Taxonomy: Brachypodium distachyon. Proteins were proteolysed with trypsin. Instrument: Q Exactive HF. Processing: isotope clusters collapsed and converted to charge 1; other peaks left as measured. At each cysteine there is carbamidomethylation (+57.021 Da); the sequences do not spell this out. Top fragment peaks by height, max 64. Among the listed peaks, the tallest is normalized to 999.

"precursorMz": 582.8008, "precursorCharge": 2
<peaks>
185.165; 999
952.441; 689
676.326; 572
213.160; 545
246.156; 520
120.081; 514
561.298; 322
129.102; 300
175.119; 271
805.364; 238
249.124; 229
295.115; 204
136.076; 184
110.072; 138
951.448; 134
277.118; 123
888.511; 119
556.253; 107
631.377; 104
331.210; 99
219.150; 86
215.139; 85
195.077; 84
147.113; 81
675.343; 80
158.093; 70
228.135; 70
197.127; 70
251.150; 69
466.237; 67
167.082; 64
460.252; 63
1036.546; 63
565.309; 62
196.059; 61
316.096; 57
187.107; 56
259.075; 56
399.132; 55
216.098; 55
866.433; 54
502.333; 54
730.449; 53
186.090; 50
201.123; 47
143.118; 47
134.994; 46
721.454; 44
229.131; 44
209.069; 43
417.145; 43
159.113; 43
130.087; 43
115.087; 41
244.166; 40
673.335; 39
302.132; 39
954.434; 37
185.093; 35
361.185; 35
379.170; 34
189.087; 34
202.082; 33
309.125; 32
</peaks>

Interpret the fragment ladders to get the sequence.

The uncharged mass of the precursor at m/z 582.8008 (2+) is 1163.587 Da.

For the y series, read from the C-terminus and start from water plus a proton (19.018):
y1 175.119: +156.101 = R
y2 246.156: +71.037 = A
y3 361.185: +115.029 = D
y4 460.252: +99.067 = V
y5 561.298: +101.046 = T
y6 676.326: +115.028 = perhaps D
y7 805.364: +129.038 = E
y8 952.441: +147.077 = F
Final y -> MH+: 212.15 = a gap that could be L/I + V

These singly charged ions give only part of the sequence: <gap 212.15>FE<gap 115.028>TVDAR.

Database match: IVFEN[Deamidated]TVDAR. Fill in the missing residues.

212.15 Da is IV, whose residues add up to 212.152.
115.028 Da is N[Deamidated], whose residues add up to 115.027.
Whole peptide: calculated 1163.582 Da, measured 1163.587.

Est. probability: 0.99
Assignments: 185.17 = a2, 952.44 = y8, 676.33 = y6, 213.16 = b2, 246.16 = y2, 120.08 = immonium F, 561.30 = y5, 175.12 = y1, 805.36 = y7, 249.12 = FE-28 internal, 277.12 = FE internal, 158.09 = y1-17, 460.25 = y4, 201.12 = TV internal, 229.13 = y2-17, 361.19 = y3